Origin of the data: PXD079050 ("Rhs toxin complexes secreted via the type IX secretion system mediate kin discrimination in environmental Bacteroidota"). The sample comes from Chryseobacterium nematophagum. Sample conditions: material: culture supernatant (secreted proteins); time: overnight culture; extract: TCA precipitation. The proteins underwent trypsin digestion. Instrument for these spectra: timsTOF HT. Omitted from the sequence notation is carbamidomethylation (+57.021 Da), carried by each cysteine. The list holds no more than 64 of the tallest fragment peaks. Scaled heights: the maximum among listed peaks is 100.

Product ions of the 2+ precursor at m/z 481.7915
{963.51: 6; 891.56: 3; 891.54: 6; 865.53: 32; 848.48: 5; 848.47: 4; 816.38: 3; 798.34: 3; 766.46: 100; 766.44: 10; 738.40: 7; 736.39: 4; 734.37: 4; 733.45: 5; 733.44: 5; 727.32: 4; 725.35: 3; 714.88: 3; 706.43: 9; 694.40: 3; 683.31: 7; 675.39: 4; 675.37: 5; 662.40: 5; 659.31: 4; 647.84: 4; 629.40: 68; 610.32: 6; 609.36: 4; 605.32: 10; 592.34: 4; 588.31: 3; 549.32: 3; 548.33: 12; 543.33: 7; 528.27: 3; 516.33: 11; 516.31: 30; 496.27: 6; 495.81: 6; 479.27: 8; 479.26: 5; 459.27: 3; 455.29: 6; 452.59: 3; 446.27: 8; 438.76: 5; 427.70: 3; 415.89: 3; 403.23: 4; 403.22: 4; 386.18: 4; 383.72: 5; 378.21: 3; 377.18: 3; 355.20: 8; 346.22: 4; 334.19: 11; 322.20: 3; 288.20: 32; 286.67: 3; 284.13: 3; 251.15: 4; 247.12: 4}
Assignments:
| m/z | ion |
|---|---|
| 288.20 | y2 |
| 403.23 | y3 |
| 516.31 | y4 |
| 629.40 | y5 |
| 766.46 | y6 |
| 865.53 | y7 |
| 334.19 | b3 |
| 675.37 | b6 |
| 848.48 | y7-NH3 |
| 251.15 | internal HL |
| 455.29 | internal LIDL |
Top hit: PVHLIDLR [0.99]
Molecular formula: C44H75N13O11
Theoretical neutral mass: 961.5709 Da
Precursor mass error: -2.5 ppm
Matched intensity: 53%
Cleavages seen: 6 of 7
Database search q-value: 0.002